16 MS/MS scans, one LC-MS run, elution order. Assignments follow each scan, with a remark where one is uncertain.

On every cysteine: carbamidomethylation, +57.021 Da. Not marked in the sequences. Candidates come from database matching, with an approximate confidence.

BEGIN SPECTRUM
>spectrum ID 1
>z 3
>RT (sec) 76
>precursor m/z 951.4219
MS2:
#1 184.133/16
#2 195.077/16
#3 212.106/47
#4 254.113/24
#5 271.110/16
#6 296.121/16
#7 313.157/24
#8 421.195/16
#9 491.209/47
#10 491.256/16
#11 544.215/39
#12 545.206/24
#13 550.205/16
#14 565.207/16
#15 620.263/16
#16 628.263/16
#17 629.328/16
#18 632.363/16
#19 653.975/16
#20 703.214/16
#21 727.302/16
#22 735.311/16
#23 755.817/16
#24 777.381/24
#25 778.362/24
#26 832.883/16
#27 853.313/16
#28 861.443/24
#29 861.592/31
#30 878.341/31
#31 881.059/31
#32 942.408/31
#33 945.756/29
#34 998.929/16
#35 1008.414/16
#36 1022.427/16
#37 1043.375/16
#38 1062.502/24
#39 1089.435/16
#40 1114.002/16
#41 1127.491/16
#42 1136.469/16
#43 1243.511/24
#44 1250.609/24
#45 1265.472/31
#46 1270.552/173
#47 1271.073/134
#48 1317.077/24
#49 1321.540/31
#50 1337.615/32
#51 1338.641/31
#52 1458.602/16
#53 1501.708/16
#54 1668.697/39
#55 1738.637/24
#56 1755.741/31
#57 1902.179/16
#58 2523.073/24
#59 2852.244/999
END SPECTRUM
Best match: NPTPSETELKPEASQAEGNHDEPSSSN
How sure: strong, 90%
Alternatives: none found
Calculated mass: 2851.2380 Da
Ion assignments: y5 at 491.209, y6 at 620.263, y14 at 1458.602, y17++ at 878.341, y18++ at 942.408, y19++ at 998.929, y21++ at 1114.002, y24++ at 1270.552, y25+++ at 881.059, b2 at 212.106, b25++ at 1317.077, y24-NH3 at 2523.073, b2-NH3 at 195.077, b3-NH3 at 296.121, precursor-NH3+++ at 945.756, precursor at 2852.244

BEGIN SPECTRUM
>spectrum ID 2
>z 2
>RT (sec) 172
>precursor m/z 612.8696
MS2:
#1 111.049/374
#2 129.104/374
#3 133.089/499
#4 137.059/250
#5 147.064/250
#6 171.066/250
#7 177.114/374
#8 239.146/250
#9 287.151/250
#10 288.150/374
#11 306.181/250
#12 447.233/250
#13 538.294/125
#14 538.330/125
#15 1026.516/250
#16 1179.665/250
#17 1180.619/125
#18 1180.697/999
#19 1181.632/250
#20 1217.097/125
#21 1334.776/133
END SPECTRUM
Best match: unidentified

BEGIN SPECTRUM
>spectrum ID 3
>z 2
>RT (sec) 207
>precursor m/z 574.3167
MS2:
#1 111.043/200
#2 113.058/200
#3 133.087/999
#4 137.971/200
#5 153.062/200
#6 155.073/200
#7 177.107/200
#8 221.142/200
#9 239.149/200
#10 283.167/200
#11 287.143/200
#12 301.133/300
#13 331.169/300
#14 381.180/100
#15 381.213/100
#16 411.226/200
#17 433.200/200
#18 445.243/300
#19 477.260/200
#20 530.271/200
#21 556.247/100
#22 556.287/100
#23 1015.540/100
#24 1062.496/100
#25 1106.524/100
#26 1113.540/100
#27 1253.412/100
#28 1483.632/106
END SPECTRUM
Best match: no peptide assigned

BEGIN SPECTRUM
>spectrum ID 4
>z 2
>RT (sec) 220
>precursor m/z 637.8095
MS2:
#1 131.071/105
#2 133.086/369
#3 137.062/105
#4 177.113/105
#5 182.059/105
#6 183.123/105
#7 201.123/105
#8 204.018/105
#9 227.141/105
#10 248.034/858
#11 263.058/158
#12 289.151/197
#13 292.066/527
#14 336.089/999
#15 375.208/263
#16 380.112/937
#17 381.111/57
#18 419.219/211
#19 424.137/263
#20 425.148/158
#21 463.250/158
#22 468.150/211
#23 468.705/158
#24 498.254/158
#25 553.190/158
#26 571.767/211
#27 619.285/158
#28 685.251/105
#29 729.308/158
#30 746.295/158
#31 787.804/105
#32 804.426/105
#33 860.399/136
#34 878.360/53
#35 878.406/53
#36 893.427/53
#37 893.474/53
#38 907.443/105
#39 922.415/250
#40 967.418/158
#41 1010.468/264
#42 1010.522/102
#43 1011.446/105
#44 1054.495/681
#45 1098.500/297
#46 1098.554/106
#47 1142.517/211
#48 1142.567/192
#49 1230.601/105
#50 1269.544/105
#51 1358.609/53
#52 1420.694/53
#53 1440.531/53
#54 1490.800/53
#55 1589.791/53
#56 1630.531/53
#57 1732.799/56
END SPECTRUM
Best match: no reliable match

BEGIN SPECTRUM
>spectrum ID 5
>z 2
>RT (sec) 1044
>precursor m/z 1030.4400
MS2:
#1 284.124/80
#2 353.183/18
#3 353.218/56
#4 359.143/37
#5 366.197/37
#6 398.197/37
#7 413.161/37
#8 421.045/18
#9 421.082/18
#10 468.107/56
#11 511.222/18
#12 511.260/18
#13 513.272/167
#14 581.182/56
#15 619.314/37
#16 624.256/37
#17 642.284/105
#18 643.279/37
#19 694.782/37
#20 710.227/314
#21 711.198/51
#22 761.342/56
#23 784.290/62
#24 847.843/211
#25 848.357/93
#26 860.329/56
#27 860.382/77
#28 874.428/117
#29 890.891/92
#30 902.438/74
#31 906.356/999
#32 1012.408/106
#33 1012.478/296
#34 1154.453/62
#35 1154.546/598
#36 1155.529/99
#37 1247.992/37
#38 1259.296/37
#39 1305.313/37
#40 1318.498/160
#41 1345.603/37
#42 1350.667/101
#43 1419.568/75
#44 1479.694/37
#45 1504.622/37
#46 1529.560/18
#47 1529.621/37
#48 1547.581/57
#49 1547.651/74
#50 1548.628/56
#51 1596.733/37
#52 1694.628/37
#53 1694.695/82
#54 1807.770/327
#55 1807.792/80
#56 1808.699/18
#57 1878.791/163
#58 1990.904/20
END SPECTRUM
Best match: none found

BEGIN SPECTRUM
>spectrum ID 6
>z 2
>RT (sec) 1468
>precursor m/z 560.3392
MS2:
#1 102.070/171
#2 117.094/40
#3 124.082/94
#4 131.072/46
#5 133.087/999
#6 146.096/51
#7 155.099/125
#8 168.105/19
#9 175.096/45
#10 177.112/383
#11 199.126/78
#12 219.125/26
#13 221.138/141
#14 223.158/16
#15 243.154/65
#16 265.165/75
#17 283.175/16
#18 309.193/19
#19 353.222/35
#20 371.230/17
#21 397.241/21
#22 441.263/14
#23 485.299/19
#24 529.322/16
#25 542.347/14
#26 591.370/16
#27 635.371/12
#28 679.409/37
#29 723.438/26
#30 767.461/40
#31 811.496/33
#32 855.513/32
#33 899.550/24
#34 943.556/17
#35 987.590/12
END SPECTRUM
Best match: unassigned

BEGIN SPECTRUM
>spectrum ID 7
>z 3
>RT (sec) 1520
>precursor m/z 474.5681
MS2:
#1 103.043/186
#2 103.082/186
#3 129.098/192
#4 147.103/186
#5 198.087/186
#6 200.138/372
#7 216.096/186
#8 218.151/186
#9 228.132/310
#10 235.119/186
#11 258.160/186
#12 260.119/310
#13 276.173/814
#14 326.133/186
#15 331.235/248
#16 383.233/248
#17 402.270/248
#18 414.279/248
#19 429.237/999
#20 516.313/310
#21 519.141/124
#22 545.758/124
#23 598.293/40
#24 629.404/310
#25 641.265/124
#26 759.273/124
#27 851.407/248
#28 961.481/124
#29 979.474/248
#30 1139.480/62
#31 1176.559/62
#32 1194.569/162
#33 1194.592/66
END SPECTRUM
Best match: not identified

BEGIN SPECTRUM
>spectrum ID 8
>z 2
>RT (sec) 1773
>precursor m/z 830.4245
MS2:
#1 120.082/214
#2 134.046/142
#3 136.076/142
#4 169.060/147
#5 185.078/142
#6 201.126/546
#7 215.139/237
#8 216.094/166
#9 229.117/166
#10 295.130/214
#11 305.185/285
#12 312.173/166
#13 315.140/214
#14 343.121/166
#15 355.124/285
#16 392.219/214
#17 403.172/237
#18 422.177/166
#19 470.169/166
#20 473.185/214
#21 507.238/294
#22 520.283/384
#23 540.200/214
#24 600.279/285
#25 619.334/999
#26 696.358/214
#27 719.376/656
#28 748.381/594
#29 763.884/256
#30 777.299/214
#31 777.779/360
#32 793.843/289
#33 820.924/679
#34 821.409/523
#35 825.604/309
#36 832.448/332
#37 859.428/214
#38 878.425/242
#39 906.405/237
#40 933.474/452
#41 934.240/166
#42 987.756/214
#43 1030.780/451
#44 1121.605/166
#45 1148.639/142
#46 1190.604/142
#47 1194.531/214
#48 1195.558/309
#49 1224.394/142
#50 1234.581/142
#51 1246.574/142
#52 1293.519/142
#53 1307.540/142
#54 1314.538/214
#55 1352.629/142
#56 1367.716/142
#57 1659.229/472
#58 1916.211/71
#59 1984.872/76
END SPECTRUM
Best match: no confident match

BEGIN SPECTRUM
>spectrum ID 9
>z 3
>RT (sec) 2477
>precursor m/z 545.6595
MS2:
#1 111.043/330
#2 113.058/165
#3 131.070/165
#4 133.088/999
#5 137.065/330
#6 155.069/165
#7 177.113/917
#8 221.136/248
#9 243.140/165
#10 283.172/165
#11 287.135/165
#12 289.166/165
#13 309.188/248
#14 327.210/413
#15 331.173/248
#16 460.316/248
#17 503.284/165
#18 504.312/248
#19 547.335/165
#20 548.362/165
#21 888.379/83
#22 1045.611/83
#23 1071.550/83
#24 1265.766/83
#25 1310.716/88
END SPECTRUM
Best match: no peptide assigned

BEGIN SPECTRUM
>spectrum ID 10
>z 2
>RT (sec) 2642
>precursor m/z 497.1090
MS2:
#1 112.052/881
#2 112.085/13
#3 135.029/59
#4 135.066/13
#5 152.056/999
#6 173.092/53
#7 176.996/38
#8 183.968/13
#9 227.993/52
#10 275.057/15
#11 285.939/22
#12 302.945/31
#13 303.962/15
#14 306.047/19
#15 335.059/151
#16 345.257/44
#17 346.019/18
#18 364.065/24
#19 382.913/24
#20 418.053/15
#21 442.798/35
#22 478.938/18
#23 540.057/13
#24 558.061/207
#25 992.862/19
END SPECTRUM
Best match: not identified

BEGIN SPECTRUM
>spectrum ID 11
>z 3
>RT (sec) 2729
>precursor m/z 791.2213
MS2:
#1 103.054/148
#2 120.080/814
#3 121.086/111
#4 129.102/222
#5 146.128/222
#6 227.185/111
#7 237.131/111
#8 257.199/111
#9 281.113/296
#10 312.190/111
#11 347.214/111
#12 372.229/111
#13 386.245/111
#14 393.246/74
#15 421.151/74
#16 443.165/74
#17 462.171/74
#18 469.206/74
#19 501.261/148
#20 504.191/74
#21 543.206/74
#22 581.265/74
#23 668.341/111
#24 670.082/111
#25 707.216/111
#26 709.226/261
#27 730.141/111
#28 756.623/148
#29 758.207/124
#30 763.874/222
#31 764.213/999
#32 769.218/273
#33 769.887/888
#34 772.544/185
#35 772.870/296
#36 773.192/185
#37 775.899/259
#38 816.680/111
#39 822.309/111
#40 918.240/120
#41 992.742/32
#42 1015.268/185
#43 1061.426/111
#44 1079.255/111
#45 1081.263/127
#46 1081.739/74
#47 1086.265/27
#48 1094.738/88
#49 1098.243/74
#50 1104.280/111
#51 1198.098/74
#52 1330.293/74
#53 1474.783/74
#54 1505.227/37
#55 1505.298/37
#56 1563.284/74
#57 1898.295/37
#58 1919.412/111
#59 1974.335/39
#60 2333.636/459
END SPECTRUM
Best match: no reliable match

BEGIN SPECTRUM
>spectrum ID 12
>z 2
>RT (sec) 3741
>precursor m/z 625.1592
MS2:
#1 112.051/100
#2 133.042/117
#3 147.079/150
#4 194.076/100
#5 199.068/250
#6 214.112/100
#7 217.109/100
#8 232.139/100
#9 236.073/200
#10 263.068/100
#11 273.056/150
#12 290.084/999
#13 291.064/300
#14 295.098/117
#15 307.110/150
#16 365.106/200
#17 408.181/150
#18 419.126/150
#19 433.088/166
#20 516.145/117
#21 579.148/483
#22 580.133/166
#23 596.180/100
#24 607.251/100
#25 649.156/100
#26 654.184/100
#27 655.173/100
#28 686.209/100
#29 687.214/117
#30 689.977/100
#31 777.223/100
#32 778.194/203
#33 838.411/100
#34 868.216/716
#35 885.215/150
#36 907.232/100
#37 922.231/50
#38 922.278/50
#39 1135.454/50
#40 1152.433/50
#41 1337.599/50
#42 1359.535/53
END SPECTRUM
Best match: no confident match

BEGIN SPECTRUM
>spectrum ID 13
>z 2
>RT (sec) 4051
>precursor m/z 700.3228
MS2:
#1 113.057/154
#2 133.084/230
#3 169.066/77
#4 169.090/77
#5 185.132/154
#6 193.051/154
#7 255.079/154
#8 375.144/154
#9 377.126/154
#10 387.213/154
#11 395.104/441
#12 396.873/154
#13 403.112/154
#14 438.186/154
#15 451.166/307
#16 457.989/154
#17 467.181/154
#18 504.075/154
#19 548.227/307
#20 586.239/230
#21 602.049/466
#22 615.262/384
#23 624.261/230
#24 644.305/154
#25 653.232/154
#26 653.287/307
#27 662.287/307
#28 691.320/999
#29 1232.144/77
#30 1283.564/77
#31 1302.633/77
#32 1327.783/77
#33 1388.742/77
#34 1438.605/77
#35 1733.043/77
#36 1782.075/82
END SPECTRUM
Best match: unassigned

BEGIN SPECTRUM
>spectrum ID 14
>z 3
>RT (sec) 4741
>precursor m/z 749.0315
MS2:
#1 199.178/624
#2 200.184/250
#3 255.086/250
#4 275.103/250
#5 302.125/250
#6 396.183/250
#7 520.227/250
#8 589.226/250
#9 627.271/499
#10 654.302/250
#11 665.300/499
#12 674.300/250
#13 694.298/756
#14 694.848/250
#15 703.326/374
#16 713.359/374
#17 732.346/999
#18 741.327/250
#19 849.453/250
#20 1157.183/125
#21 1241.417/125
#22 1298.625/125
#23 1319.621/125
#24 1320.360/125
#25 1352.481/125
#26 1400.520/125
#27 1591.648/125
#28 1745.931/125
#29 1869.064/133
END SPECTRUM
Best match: no peptide assigned

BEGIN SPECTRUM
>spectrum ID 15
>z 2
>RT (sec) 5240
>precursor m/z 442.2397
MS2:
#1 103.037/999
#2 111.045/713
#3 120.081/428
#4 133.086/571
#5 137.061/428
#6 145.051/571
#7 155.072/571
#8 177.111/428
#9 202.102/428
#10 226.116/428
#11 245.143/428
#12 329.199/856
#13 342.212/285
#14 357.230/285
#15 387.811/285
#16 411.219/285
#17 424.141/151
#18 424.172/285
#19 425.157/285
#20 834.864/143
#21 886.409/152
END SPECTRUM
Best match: no reliable match

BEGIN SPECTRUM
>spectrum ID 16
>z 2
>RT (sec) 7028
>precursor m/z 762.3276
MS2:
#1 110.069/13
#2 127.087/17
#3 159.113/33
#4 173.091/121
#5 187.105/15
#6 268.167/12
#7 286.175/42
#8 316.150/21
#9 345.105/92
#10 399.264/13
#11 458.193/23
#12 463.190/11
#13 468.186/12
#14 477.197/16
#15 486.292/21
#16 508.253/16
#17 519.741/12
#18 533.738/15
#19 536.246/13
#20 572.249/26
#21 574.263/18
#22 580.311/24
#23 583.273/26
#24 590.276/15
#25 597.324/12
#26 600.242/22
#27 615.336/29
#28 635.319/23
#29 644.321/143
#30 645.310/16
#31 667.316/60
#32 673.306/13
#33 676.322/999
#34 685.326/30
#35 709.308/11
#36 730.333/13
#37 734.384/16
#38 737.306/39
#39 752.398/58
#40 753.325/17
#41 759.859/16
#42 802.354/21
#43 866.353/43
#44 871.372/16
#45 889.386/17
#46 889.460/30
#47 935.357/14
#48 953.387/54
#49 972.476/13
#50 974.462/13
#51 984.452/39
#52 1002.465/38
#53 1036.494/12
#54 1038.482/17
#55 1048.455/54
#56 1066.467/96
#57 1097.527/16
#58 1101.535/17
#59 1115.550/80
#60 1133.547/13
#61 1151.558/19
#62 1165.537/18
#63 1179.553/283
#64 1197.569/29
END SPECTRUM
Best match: unassigned

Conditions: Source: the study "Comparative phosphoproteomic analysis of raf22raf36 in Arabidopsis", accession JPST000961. Organism: Arabidopsis thaliana. The study examines how the Raf-like kinases Raf36 and Raf22, which act downstream of SnRK2 kinases, shape abscisic acid (ABA) signalling in Arabidopsis. Phosphoproteomes of wild-type and raf22raf36-1 double mutant plants were compared to find proteins phosphorylated downstream of these kinases. Digestion was done with trypsin. The peptides were measured on TripleTOF 5600.